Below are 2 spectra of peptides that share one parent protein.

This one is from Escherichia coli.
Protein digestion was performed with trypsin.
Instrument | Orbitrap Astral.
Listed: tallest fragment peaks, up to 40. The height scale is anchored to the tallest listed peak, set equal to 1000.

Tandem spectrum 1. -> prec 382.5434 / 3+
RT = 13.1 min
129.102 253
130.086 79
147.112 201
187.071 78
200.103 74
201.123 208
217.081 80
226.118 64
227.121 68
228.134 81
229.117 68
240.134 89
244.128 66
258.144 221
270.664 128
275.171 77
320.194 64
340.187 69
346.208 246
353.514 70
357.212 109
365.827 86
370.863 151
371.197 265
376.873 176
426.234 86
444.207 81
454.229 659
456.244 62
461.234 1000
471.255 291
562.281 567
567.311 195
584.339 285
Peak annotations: 147.112 [y1] | 275.171 [y2] | 346.208 [y3] | 461.234 [y4] | 562.281 [y5] | 244.128 [b2] | 357.212 [b3] | 471.255 [b4] | 584.339 [b5] | 129.102 [y1-H2O] | 130.086 [y1-NH3] | 258.144 [y2-NH3] | 444.207 [y4-NH3] | 226.118 [b2-H2O] | 340.187 [b3-NH3] | 454.229 [b4-NH3] | 567.311 [b5-NH3] | 187.071 [int DA] | 200.103 [int AQ] | 201.123 [int DL-CO] | 217.081 [int TD] | 228.134 [int LN] | 229.117 [int DL] | 456.244 [int DLNL]
Ranked matches:
  KDLNLTDAQK, 99%

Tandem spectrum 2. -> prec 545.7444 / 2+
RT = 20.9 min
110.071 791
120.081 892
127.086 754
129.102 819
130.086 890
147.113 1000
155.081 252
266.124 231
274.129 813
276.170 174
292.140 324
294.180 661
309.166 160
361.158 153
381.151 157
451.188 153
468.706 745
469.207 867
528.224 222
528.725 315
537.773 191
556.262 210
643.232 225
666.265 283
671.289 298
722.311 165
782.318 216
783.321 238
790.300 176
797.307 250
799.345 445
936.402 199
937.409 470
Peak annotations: 147.113 [y1] | 294.180 [y2] | 556.262 [y4] | 671.289 [y5] | 799.345 [y6] | 936.402 [y7] | 468.706 [y7^2] | 155.081 [b2] | 292.140 [b3] | 666.265 [b6] | 797.307 [b7] | 129.102 [y1-H2O] | 130.086 [y1-NH3] | 276.170 [y2-H2O] | 782.318 [y6-NH3] | 274.129 [b3-H2O] | 127.086 [a2] | 266.124 [int HQ] | 381.151 [int HQD] | 110.071 [Imm-H] | 120.081 [Imm-F] | 469.207 [y7^2 isotope]
Ranked matches:
  GPHQDMMFK, 99%

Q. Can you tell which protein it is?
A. Periplasmic chaperone Spy (spy, Q8XDZ4).

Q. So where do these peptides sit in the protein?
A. GPHQDMMFK (45-53), KDLNLTDAQK (53-62).

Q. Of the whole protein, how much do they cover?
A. Out of 161 residues, 18; that is 11%.